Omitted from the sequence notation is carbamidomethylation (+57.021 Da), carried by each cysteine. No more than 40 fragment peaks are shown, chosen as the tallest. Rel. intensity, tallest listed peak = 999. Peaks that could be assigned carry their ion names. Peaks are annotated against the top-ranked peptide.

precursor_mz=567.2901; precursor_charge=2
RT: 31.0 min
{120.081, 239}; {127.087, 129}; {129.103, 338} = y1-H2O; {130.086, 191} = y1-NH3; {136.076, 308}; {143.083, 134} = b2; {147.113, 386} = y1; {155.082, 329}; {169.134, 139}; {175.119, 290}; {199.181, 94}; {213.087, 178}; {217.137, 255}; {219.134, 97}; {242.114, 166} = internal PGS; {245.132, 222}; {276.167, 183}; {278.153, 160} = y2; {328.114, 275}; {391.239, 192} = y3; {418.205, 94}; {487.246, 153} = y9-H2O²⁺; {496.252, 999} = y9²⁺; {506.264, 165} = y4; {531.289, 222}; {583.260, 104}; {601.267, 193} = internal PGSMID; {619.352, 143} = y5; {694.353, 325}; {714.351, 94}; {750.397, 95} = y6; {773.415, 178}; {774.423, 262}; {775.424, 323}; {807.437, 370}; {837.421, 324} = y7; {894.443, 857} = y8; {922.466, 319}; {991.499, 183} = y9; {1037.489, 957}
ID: AAPGSMIDLMK, firm
Chemical formula: C48H84N12O15S2
Mass error: +3.2 ppm
Intensity explained: 44%
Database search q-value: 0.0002

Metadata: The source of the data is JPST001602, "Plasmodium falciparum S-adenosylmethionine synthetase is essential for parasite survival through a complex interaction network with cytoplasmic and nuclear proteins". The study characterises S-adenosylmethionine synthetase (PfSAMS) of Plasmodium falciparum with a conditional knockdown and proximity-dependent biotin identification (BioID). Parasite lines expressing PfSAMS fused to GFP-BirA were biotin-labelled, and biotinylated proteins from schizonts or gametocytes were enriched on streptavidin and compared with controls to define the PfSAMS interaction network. Conditions of this sample: organism: Plasmodium falciparum; strain: NF54; extract: streptavidin pull-down of biotinylated proteins; method: nanoLC-MS/MS Orbitrap Exploris 480 DDA positive mode. Proteins were subjected to digestion with trypsin. Fragmentation mode: HCD.